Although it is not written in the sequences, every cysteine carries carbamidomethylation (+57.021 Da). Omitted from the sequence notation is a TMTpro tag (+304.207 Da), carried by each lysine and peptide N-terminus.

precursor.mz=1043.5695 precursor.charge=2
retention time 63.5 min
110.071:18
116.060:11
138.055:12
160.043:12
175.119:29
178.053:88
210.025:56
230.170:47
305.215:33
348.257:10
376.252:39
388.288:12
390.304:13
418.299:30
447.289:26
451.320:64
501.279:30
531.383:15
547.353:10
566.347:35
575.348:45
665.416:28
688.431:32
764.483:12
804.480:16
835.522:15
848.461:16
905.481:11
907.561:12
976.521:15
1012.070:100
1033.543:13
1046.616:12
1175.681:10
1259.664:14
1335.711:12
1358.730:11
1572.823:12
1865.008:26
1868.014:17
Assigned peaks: 451.320 [y(1)], 566.347 [y(2)], 665.416 [y(3)], 764.483 [y(4)], 835.522 [y(5)], 376.252 [b(1)], 447.289 [b(2)], 575.348 [b(3)], 688.431 [b(4)], 848.461 [b(5)], 905.481 [b(6)], 976.521 [b(7)], 1033.543 [b(8)], 1046.616 [y(8)-64], 348.257 [a(1)], 547.353 [a(3)], 305.215 [intact tag]
Suggested sequence: AAQLCGAGM(+15.99)AAVVDK (99%)
Modified residues: oxidation on M9 | Molecular formula: C76[13C]14H154N20[15N]4O27S2 | Calculated mass: 2085.1208 Da | Protein: Hexokinase-2 (Hk2, O08528) | Species: Mus musculus | Neutral mass: 2085.124 Da

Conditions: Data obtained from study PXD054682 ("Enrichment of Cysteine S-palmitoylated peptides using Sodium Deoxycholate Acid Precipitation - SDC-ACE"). Organisms in this study: Acyrthosiphon pisum and Mus musculus. Conditions of this sample: material: tissue membrane protein fraction (pooled TMT mix of six tissues); tmt channels: kidney, heart, brain, liver, brown adipose tissue, white adipose tissue (2 replicates each), tissue mixture; extract: SDC-ACE enriched de-palmitoylated peptides; method: TMTpro labelling, high pH RP fractionation, Orbitrap Exploris 480, HCD; fraction: high pH fraction 05. Peptides were produced with trypsin as the protease. Fragmentation by HCD.